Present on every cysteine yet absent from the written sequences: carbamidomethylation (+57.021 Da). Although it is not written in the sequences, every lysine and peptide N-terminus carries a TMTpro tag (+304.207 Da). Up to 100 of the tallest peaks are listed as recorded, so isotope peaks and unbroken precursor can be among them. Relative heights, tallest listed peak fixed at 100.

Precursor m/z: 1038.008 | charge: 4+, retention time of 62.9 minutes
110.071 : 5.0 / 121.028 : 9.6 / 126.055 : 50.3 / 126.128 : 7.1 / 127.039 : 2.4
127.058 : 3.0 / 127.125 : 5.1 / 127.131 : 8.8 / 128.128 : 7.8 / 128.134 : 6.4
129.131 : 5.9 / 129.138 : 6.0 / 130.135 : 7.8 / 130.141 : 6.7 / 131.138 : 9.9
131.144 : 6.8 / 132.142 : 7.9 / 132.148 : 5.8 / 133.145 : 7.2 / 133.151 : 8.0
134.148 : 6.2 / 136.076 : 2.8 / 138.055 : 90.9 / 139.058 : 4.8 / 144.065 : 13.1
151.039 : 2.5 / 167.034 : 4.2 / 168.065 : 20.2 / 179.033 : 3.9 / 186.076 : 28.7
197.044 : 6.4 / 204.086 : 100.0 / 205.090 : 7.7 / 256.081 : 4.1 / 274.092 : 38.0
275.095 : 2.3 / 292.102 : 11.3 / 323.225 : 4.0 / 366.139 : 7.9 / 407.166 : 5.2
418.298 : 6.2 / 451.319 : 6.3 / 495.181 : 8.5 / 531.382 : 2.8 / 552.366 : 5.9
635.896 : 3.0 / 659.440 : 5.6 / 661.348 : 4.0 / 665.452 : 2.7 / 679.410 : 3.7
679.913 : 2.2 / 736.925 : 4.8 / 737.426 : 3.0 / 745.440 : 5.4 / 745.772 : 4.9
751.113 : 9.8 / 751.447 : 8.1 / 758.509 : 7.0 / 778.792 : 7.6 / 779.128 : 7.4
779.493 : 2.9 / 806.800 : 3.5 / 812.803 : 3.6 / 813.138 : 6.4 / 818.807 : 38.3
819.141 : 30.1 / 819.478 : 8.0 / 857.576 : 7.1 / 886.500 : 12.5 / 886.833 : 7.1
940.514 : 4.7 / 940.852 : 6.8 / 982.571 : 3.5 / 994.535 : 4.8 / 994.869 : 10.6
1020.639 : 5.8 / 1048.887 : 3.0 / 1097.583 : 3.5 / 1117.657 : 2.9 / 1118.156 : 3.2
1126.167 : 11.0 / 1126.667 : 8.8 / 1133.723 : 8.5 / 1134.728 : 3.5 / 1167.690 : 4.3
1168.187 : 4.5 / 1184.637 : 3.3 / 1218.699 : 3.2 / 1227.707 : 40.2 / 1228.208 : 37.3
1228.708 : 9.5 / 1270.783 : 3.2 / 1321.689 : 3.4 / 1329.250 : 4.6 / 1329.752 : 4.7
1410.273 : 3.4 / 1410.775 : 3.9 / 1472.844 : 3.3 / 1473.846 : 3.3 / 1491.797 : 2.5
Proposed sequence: unidentified
Neutral mass: 4148.003 Da

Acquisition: The origin of the sample is Homo sapiens. Recorded for this sample: material: aortic valve leaflet; extract: guanidine HCl extract, glycopeptide enriched (HILIC-Z); multiplexed groups: control valve, noncalcified and calcified regions of diseased valve, pooled reference. Digested with trypsin. Note that the data were acquired on Orbitrap Ascend with HCD fragmentation.